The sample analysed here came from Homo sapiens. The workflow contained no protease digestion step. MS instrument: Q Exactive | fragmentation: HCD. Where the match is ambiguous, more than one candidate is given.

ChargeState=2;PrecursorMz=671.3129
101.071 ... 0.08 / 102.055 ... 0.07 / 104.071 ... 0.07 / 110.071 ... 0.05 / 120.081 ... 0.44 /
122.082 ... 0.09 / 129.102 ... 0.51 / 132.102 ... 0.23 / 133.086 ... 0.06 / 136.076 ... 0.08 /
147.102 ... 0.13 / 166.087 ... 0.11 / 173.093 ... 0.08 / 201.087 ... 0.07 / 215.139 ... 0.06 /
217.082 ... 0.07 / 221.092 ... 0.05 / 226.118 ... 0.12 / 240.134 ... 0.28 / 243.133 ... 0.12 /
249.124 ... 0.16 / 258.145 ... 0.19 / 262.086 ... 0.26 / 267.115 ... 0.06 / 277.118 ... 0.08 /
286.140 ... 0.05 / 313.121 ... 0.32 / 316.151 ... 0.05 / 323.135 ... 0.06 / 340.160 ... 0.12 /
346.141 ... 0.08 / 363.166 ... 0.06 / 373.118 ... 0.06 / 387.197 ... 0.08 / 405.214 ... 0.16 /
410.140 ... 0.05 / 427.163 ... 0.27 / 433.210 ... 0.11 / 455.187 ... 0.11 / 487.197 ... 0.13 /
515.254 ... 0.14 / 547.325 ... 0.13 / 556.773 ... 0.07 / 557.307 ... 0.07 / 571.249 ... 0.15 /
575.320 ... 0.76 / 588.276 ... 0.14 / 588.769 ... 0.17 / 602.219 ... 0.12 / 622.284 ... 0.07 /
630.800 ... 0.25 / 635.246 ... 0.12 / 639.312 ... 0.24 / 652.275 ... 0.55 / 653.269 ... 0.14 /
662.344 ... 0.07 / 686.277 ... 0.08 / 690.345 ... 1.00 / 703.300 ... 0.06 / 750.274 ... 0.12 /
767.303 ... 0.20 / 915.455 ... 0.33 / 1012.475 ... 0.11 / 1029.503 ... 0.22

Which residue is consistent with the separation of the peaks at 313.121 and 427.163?
Peak-to-peak difference 114.042; matches asparagine (N), residue mass 114.043.

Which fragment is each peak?
690.35 b6, 575.32 b5, 652.28 y5, 120.08 Imm-F, 915.46 b8, 313.12 y2, 240.13 b2-H2O, 427.16 y3, 262.09 int(NM(+15.99)), 639.31 precursor-CH4SO^2, 1029.50 b9, 767.30 y6, 258.15 b2, 588.77 b10^2, 249.12 y2-CH4SO, 405.21 b3, 588.28 y5-CH4SO, 515.25 b9^2, 487.20 int(PQNM(+15.99)), 547.33 a5, 635.25 y5-NH3, 340.16 int(PQN), 750.27 y6-NH3, 226.12 int(PQ), 455.19 int(DPQN), 433.21 int(FGID), 166.09 y1, 1012.48 b9-NH3, 101.07 Imm-Q, 277.12 int(EF), 557.31 b5-H2O, 102.06 Imm-E, 703.30 y6-CH4SO, 363.17 y3-CH4SO, 410.14 y3-NH3, 286.14 int(GID)

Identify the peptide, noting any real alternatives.
* KEFGIDPQNM(+15.99)F, probability 99%

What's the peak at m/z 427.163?
Peak m/z 427.163 -> y3: the last 3 residues (NMF), charge 1+.

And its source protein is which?
Glucose-6-phosphate isomerase (GPI, P06744), residues 254 to 264.

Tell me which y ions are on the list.
y1, y2, y3, y5 and y6.

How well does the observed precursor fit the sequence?
Computed m/z 671.3108, giving +3.1 ppm error.